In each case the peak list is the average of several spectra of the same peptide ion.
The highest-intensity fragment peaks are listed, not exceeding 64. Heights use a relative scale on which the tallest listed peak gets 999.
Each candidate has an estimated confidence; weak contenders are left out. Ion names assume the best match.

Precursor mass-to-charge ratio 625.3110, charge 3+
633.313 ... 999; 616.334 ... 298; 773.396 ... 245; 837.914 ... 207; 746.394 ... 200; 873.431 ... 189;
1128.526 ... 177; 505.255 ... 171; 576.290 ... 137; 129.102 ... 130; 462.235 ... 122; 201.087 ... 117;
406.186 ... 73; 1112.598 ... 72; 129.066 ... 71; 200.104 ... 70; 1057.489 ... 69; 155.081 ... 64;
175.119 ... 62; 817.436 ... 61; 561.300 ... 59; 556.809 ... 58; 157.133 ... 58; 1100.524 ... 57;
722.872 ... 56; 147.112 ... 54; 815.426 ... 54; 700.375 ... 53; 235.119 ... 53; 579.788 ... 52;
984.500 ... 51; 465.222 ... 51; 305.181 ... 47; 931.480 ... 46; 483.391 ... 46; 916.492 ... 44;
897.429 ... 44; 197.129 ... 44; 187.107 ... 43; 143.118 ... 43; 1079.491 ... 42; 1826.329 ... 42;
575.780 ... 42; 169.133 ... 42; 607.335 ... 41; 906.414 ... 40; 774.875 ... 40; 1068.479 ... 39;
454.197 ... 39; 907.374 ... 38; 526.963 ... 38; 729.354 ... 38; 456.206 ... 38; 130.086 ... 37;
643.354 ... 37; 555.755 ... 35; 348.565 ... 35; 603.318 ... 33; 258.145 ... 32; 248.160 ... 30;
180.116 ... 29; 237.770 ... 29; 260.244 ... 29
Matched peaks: 129.066 b(2); 175.119 y(1); 200.104 b(3); 201.087 int AE; 406.186 y(3); 505.255 y(4); 576.290 y(5); 633.313 y(6); 722.872 y(13)^2; 746.394 y(7); 773.396 y(14)^2; 817.436 y(8); 837.914 y(15)^2; 873.431 y(16)^2; 931.480 y(9); 1057.489 b(10); 1100.524 a(11); 1128.526 b(11)
First choice: GAAETIREN[Deamidated]NALGAVC[Carbamidomethyl]AR
Probability: 80%
Could also be: GAAETIRENN[Deamidated]ALGAVC[Carbamidomethyl]AR (20%)
Too few site-determining ions to place the modification firmly.
Protein match: NAD-dependent dihydropyrimidine dehydrogenase subunit PreT (preT, P76440); Location: 58-75; Species: Escherichia coli

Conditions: Sample origin: Escherichia coli. MS2 fragmentation method: HCD.